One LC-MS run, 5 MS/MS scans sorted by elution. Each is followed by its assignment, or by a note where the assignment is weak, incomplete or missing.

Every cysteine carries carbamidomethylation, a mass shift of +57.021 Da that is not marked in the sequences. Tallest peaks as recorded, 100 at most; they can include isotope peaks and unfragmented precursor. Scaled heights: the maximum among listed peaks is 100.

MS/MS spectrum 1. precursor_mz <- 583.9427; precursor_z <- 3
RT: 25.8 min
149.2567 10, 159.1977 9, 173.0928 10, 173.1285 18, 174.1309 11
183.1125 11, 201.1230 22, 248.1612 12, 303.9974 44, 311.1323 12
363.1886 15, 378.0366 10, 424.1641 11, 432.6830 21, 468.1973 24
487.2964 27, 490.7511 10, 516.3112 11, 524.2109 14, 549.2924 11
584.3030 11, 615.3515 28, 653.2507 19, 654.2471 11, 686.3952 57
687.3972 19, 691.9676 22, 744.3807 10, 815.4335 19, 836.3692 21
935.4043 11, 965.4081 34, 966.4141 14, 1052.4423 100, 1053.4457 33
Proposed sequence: PSSHDEPNAEAQAQLR, 0.90
Modified residues: none | Backbone bonds with an ion: 7 of 15 | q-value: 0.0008 | Protein match: Phosphatidylinositol 4,5-bisphosphate 5-phosphatase A (inpp5jb, A0A8M1RLT2)
Annotation:
  424.16 b8-NH3²⁺
  432.68 b8²⁺
  468.20 b9²⁺
  487.30 y4
  524.21 b5
  549.29 y10²⁺
  615.35 y5
  653.25 b6
  686.40 y6
  687.40 y6 isotope
  815.43 y7
  935.40 b9

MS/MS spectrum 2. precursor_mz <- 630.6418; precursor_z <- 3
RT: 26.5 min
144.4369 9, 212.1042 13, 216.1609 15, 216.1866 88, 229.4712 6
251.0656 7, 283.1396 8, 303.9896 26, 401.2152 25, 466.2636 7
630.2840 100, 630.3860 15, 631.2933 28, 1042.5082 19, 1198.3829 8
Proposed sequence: PNAGAAQHTPASVTADPER, 0.60
Annotation:
  212.10 b2
  283.14 b3
  401.22 y3
  1042.51 y10

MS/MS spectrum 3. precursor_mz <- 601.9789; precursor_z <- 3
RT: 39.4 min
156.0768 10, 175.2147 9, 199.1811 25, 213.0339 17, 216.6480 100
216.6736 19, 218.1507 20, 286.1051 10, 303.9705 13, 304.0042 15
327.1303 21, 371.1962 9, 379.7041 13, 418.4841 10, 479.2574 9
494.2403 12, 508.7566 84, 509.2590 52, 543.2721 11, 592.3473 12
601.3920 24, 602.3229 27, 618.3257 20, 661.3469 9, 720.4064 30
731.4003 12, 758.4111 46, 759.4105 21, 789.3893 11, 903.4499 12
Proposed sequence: IIN(+0.98)HIQPNDPTQVDAK, 0.95
Modified residues: deamidation on N3 | Backbone bonds with an ion: 8 of 15 | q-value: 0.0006 | Protein match: ATP synthase F(0) complex subunit 8 (mt-atp8, Q9MIY6)
Annotation:
  199.18 a2
  218.15 y2
  327.13 internal PND
  371.20 y7-NH3²⁺
  379.70 y7²⁺
  479.26 b4
  494.24 y9²⁺
  543.27 y5-NH3
  592.35 b5
  661.35 y6
  720.41 b6
  758.41 y7
  759.41 y7 isotope
  789.39 y14²⁺

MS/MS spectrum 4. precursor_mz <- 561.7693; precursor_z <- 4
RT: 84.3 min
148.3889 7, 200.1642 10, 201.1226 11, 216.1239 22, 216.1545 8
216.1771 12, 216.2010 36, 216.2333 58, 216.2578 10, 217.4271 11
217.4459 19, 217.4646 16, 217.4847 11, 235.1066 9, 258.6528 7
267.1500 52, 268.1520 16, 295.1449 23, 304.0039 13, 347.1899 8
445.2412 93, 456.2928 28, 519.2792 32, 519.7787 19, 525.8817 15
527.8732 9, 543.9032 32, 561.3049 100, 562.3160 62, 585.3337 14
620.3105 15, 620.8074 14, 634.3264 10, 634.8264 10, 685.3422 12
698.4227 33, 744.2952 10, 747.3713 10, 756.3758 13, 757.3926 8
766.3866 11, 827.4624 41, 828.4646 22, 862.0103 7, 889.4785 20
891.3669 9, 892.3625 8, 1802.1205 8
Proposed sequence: DQHDTFFISDPALAHEFPR picked at isotope +1, 0.90
Modified residues: none | Backbone bonds with an ion: 6 of 18 | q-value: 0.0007 | Protein match: Phenylalanine--tRNA ligase alpha subunit (farsa, Q1JPX3)
Annotation:
  519.28 y9²⁺
  519.78 y9²⁺ isotope
  620.31 y11²⁺
  620.81 y11²⁺ isotope
  685.34 y5
  744.30 b6
  756.38 y6
  891.37 b7
  892.36 b7 isotope

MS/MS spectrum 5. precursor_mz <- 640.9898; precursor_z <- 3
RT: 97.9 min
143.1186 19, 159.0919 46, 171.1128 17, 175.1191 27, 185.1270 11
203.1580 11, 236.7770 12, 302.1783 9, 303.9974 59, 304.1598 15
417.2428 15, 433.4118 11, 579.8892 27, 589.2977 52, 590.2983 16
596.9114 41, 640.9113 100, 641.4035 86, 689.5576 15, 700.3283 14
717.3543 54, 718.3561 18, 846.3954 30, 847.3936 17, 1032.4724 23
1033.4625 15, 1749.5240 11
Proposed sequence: VALSVAAEFWEQGDLER picked at isotope +1, 0.99
Modified residues: none | Backbone bonds with an ion: 8 of 16 | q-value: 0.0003
Annotation:
  143.12 a2
  159.09 imm. W
  171.11 b2
  175.12 y1
  185.13 internal AL
  304.16 y2
  417.24 y3
  589.30 y5
  590.30 y5 isotope
  700.33 y6-NH3
  717.35 y6
  718.36 y6 isotope
  846.40 y7
  847.39 y7 isotope
  1032.47 y8

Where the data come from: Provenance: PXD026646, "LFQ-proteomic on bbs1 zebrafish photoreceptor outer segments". The sample under study is from Danio rerio. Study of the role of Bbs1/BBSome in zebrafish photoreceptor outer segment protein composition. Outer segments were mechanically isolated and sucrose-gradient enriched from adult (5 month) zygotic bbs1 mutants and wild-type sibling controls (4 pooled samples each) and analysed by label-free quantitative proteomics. Recorded for this sample: material: photoreceptor outer segments (retina); genotype: wild type sibling; time: adult, 5 months; extract: sucrose gradient enriched outer segments. Enzyme: trypsin. MS instrument: Q Exactive HF | fragmentation: HCD.